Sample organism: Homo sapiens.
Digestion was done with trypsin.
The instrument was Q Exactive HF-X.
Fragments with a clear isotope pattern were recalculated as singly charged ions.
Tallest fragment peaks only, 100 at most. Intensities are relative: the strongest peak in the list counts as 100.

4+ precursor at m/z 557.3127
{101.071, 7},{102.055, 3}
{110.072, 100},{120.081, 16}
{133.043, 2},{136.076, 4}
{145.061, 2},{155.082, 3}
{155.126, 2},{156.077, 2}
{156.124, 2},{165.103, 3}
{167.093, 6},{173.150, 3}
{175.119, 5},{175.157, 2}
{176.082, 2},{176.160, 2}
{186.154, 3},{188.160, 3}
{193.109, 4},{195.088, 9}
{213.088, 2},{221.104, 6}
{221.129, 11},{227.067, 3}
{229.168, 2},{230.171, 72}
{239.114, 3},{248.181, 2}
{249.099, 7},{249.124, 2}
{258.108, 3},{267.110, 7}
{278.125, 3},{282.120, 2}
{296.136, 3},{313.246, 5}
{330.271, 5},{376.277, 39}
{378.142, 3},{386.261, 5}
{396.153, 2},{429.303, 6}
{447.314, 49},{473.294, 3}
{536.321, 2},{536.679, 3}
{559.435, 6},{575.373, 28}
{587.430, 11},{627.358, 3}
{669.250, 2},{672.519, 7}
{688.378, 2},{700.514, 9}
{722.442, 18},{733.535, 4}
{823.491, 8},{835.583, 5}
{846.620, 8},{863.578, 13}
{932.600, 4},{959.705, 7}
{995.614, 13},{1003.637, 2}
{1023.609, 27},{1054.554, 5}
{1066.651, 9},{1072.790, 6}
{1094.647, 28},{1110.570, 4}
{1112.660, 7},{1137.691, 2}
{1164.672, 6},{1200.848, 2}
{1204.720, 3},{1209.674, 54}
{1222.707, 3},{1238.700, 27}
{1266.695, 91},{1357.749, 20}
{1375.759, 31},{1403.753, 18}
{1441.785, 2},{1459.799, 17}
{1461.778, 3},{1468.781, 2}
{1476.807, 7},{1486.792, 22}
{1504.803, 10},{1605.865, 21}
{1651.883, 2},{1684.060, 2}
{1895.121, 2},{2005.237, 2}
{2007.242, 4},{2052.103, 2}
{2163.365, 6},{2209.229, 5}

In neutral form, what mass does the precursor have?
Computed: 2225.222 Da. Method: (m/z − 1.00728) × 4.

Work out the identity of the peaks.
y1 (376.277) | y2 (447.314) | y3 (575.373) | y4 (722.442) | y5 (823.491) | b1 (587.430) | b2 (700.514) | b3 (863.578) | b4 (1023.609) | b5 (1094.647) | b6 (1209.674) | b7 (1266.695) | b8 (1403.753) | b9 (1504.803) | b10 (1651.883) | y2-H2O (429.303) | b9-H2O (1486.792) | a1 (559.435) | a2 (672.519) | a3 (835.583) | a4 (995.614) | a5 (1066.651) | a7 (1238.700) | a8 (1375.759) | a9 (1476.807) | int GH-CO (167.093) | int GH (195.088) | int HT-H2O (221.104) | int TF-CO (221.129) | int HT (239.114) | int TF (249.124) | int GHT-H2O (278.125) | int GHT (296.136) | imm(Q) (101.071) | imm(H) (110.072) | imm(F) (120.081) | imm(C(cam)) (133.043) | imm(Y) (136.076) | cleaved tag (230.171)

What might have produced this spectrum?
[+229.1629]-K[+229.1629]LYC[+57.0215]AN[+0.9840]GHTFQAK[+229.1629] (near certain)

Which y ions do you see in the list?
y1, y2, y3, y4 and y5.

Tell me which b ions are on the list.
b1, b2, b3, b4, b5, b6, b7, b8, b9 and b10.

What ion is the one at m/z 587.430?
m/z 587.430: b1, the first residue (K), charge 1+.